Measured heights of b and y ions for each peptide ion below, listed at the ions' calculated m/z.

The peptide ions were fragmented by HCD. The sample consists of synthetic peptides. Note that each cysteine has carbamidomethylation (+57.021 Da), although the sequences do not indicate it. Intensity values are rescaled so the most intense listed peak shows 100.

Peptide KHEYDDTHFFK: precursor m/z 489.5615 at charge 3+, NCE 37
147.113	100	y1+
266.161	32	b2+
289.658	70	y4++
294.181	89	y2+
337.151	5	b5++
340.182	50	y5++
394.664	5	b6++
395.204	14	b3+
397.695	9	y6++
441.250	86	y3+
455.209	7	y7++
513.717	14	b8++
536.740	5	y8++
558.267	5	b4+
578.309	32	y4+
669.791	7	y10++
673.294	7	b5+
679.356	18	y5+
788.321	9	b6+
794.383	18	y6+
889.369	11	b7+
909.410	16	y7+
1026.427	5	b8+
1072.473	9	y8+
1201.516	5	y9+

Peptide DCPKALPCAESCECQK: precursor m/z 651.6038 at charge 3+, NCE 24
147.113	9	y1+
275.171	5	y2+
276.065	57	b2+
343.171	1	b6++
362.641	6	y5++
391.697	16	b7++
406.157	23	y6++
435.202	16	y3+
470.679	8	y7++
471.712	31	b8++
501.213	1	b4+
506.197	11	y8++
507.231	27	b9++
564.245	18	y4+
571.752	20	b10++
572.250	17	b5+
586.212	1	y9++
615.268	11	b11++
634.739	81	y10++
685.334	85	b6+
691.281	2	y11++
695.283	1	b12++
724.275	36	y5+
759.805	3	b13++
782.387	4	b7+
790.847	2	y13++
811.307	97	y6+
839.373	100	y14++
903.849	4	b15++
940.350	53	y7+
942.417	18	b8+
1011.387	42	y8+
1013.454	17	b9+
1142.497	8	b10+
1171.418	8	y9+
1229.529	2	b11+
1268.470	6	y10+

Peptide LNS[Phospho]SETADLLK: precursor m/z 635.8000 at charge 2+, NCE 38
147.113	100	y1+
228.134	33	b2+
260.197	67	y2+
373.281	48	y3+
488.308	45	y4+
559.345	43	y5+
660.393	80	y6+
789.435	38	y7+
876.467	24	y8+
1043.466	11	y9+

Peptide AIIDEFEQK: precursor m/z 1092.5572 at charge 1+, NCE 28
185.128	15	b2+
275.171	27	y2+
404.214	42	y3+
413.239	19	b4+
542.282	48	b5+
551.282	100	y4+
680.325	66	y5+
689.350	37	b6+
795.352	48	y6+
818.393	30	b7+
908.436	41	y7+
946.452	11	b8+

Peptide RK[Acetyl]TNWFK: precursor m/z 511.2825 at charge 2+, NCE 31
147.113	50	y1+
271.656	1	b4++
294.181	36	y2+
327.214	4	b2+
364.696	10	b5++
428.262	5	b3+
438.230	1	b6++
480.261	5	y3+
542.305	68	b4+
594.303	2	y4+
695.351	2	y5+
728.384	100	b5+
865.457	2	y6+
875.452	50	b6+

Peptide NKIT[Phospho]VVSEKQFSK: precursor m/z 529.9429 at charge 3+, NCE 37
147.113	78	y1+
234.145	39	y2+
243.145	29	b2+
356.229	27	b3+
381.213	24	y3+
427.224	48	y7++
476.759	19	y8++
509.272	43	y4+
526.293	9	y9++
637.367	39	y5+
766.409	30	y6+
853.441	100	y7+
952.510	38	y8+
1051.578	15	y9+

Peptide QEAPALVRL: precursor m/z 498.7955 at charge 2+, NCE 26
132.102	2	y1+
258.108	23	b2+
288.203	11	y2+
329.146	21	b3+
334.726	100	y6++
370.245	17	y7++
387.271	18	y3+
433.248	10	b8++
500.355	20	y4+
571.393	17	y5+
668.445	93	y6+
739.482	55	y7+
868.525	6	y8+

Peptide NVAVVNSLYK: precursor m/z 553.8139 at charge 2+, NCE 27
147.113	2	y1+
214.119	53	b2+
285.156	27	b3+
310.176	4	y2+
384.224	6	b4+
423.260	2	y3+
510.292	3	y4+
624.335	8	y5+
723.404	27	y6+
822.472	28	y7+
893.509	100	y8+

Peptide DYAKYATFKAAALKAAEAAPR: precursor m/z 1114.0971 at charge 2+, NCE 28
175.119	8	y1+
272.172	23	y2+
279.098	15	b2+
343.209	11	y3+
350.135	18	b3+
414.246	30	y4+
478.230	18	b4+
614.326	20	y6+
641.293	45	b5+
685.363	29	y7+
712.330	34	b6+
813.458	22	y8+
875.486	68	y17++
926.542	32	y9+
939.533	36	y18++
960.446	24	b8+
975.052	30	y19++
997.579	37	y10+
1056.584	75	y20++
1068.616	59	y11+
1088.541	36	b9+
1139.653	100	y12+
1159.578	34	b10+
1230.615	10	b11+
1267.748	48	y13+
1414.817	27	y14+
1515.864	30	y15+
1586.901	14	y16+

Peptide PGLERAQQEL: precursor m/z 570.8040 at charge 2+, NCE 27
132.102	9	y1+
155.081	21	b2+
261.145	8	y2+
268.166	7	b3+
376.706	6	b7++
389.203	8	y3+
440.735	29	b8++
505.257	100	b9++
624.346	7	b6+
744.400	7	y6+
752.405	28	b7+
873.442	9	y7+
880.464	17	b8+
986.527	8	y8+
1009.506	8	b9+
1043.548	20	y9+

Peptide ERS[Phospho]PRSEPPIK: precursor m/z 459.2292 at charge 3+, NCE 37
147.113	100	y1+
260.197	10	y2+
286.151	25	b2+
353.655	10	b5++
357.250	11	y3+
454.302	40	y4+
461.693	92	b7++
462.269	26	y8++
510.219	32	b8++
670.377	10	y6+
922.378	7	b7+

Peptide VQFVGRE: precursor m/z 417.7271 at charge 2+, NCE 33
148.060	1	y1+
228.134	21	b2+
304.162	2	y2+
361.183	20	y3+
375.203	2	b3+
460.251	28	y4+
607.320	100	y5+
735.378	16	y6+

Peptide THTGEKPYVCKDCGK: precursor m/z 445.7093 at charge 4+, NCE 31
147.113	10	y1+
204.134	17	y2+
239.114	94	b2+
304.147	3	y5++
340.162	12	b3+
364.165	44	y3+
376.172	60	y9+++
384.162	14	y6++
397.183	10	b4+
418.870	2	y10+++
433.697	17	y7++
457.722	6	b8++
472.891	3	b12+++
479.192	37	y4+
480.892	15	y12+++
514.574	39	y13+++
515.228	63	y8++
526.226	26	b5+
545.241	9	b14+++
560.261	9	y14+++
563.755	100	y9++
607.287	19	y5+
627.802	8	y10++
654.321	9	b6+
692.323	6	y11++
720.834	15	y12++
767.317	36	y6+
866.386	26	y7+
1029.449	9	y8+
1126.502	7	y9+